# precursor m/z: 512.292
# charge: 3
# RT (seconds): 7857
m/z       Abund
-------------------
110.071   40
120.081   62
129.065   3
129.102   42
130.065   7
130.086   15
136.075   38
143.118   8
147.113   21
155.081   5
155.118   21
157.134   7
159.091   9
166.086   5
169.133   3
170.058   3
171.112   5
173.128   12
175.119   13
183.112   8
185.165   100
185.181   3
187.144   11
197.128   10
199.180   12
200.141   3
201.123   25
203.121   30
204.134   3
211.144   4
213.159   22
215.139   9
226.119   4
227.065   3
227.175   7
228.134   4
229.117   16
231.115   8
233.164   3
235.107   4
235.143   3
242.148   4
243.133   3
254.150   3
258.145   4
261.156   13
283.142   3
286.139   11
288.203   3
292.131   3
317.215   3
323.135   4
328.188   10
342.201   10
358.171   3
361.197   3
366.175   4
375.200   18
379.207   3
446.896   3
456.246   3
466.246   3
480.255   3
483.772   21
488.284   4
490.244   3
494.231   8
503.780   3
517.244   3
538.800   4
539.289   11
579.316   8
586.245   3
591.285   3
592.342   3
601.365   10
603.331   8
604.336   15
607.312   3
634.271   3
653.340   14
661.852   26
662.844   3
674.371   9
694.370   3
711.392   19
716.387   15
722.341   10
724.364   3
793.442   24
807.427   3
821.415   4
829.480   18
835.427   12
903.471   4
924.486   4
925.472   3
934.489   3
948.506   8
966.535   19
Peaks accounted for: 110.071 immonium H | 129.102 y1-H2O | 130.086 y1-NH3 | 147.113 y1 | 185.165 a2 | 199.180 int. LL-CO | 200.141 int. LN-CO | 201.123 int. N(deam)L-CO | 213.159 b2 | 227.175 int. LL | 228.134 int. LN | 229.117 int. N(deam)L | 242.148 int. LQ | 261.156 y2 | 328.188 b3 | 342.201 int. LDL | 358.171 y3-NH3 | 366.175 int. HLD | 375.200 y3 | 379.207 int. LQH | 456.246 int. VN(deam)LQ | 483.772 y8^2 | 488.284 y4 | 538.800 y9-H2O^2 | 539.289 y9-NH3^2 | 601.365 y5 | 604.336 y10^2 | 653.340 y11-NH3^2 | 661.852 y11^2 | 711.392 y12^2 | 716.387 y6 | 829.480 y7 | 934.489 b8 | 966.535 y8
Possible sequences:
1. LVN(deam)LQHLDLLNNK	near certain
PTMs: deamidation on N3; Matched intensity: 53%; Cleavages seen: 11 of 12; From protein: Leucine-rich repeat-containing protein 59 (LRRC59, Q96AG4); Protein's organism: Homo sapiens

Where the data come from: Sample organism: Homo sapiens. Recorded for this sample: material: cultured cells; medium: RPMI 1640 with 10% fetal calf serum. The peptides result from digestion with trypsin. Fragmentation = HCD.